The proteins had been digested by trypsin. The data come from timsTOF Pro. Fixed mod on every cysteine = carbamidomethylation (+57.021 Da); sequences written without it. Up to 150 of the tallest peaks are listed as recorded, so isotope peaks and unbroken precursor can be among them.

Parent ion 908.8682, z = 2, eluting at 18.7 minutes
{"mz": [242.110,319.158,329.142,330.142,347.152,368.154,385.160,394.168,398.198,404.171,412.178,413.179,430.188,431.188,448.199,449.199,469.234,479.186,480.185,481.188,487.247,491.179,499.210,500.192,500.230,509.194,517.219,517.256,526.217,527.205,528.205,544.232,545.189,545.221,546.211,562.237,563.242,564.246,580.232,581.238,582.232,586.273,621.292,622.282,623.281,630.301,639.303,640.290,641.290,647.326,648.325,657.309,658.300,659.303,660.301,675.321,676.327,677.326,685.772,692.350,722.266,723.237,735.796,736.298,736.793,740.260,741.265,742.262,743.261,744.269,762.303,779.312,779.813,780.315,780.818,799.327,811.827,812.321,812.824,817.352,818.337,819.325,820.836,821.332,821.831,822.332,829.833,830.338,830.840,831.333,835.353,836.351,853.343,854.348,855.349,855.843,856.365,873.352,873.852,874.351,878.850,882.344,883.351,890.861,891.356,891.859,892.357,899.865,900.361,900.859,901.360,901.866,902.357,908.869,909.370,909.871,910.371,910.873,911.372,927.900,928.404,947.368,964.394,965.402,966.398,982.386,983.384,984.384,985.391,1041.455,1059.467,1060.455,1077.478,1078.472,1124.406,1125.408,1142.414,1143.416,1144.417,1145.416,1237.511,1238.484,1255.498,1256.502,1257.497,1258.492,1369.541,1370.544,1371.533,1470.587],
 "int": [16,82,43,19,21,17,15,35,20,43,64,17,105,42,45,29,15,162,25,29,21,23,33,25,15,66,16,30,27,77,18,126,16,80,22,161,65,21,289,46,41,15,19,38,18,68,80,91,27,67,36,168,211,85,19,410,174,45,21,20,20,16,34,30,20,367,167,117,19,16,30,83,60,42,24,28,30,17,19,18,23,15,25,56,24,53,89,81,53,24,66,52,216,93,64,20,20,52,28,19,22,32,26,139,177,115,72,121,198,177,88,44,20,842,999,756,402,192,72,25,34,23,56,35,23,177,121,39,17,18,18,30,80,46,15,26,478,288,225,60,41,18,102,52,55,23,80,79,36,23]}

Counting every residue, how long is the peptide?
Residues: 16.

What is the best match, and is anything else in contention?
ASTSTNICELCTCGDK
Reliability: 99%
Other contenders: none found

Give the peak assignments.
242.110  b3-H2O
319.158  y3
329.142  b4-H2O
330.142  b4-H2O isotope
347.152  b4
404.171  TSTN internal
430.188  b5-H2O
431.188  b5-H2O isotope
448.199  b5
479.186  y4
480.185  y4 isotope
544.232  b6-H2O
562.237  b6
563.242  b6 isotope
564.246  b6 2nd isotope
580.232  y5
581.238  y5 isotope
647.326  a7
648.325  a7 isotope
657.309  b7-H2O
658.300  b7-NH3
659.303  b7-NH3 isotope
660.301  b7-NH3 2nd isotope
675.321  b7
676.327  b7 isotope
677.326  b7 2nd isotope
723.237  y6-NH3
735.796  y12 2+
736.298  y12 2+ isotope
740.260  y6
741.265  y6 isotope
742.262  y6 2nd isotope
743.261  y6 3rd isotope
779.312  y13 2+
779.813  y13 2+ isotope
780.315  y13 2+ 2nd isotope
780.818  y13 2+ 3rd isotope
820.836  y14-H2O 2+
829.833  y14 2+
830.338  y14 2+ isotope
830.840  y14 2+ 2nd isotope
835.353  b8
836.351  b8 isotope
853.343  y7
854.348  y7 isotope
855.349  y7 2nd isotope
873.352  y15 2+
873.852  y15 2+ isotope
874.351  y15 2+ 2nd isotope
899.865  p-H2O 2+
900.361  p-NH3 2+
900.859  p-NH3 2+ isotope
901.360  p-NH3 2+ 2nd isotope
901.866  p-NH3 2+ 3rd isotope
908.869  p 2+
909.370  p 2+ isotope
909.871  p 2+ 2nd isotope
910.371  p 2+ 3rd isotope
947.368  b9-NH3
964.394  b9
965.402  b9 isotope
966.398  b9 2nd isotope
982.386  y8
983.384  y8 isotope
984.384  y8 2nd isotope
985.391  y8 3rd isotope
1059.467  b10-H2O
1060.455  b10-NH3
1077.478  b10
1078.472  b10 isotope
1124.406  y9-H2O
1142.414  y9
1143.416  y9 isotope
1144.417  y9 2nd isotope
1145.416  y9 3rd isotope
1237.511  b11
1255.498  y10
1256.502  y10 isotope
1257.497  y10 2nd isotope
1258.492  y10 3rd isotope
1369.541  y11
1370.544  y11 isotope
1470.587  y12